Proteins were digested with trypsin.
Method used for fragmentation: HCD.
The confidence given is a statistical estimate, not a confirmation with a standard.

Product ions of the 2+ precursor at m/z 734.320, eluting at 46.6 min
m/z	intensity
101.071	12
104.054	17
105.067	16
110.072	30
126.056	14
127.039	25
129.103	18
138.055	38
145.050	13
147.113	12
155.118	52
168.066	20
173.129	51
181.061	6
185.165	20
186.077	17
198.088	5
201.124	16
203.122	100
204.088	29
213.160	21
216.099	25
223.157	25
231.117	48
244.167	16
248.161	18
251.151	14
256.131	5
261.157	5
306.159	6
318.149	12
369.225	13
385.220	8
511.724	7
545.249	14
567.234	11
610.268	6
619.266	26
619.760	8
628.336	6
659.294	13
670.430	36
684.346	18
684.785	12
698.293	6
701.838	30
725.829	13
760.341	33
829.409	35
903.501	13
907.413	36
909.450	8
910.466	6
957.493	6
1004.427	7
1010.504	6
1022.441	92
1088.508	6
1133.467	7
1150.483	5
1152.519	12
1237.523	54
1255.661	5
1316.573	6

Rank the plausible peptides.
VMSQN[Deamidated]FTNC[Carbamidomethyl]HTK
Estimated confidence: 0.99
Not ruled out: -

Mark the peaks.
101.071	immonium Q
104.054	immonium M
110.072	immonium H
129.103	y1-H2O
147.113	y1
198.088	internal SQ-H2O
203.122	a2
216.099	internal SQ
231.117	b2
248.161	y2
318.149	b3
385.220	y3
511.724	y8²⁺
545.249	y4
567.234	y9-NH3²⁺
610.268	y10-H2O²⁺
619.266	y10²⁺
659.294	y5
684.785	y11²⁺
760.341	y6
907.413	y7
1004.427	y8-H2O
1022.441	y8
1133.467	y9-NH3
1150.483	y9
1237.523	y10

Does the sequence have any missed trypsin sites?
There are none.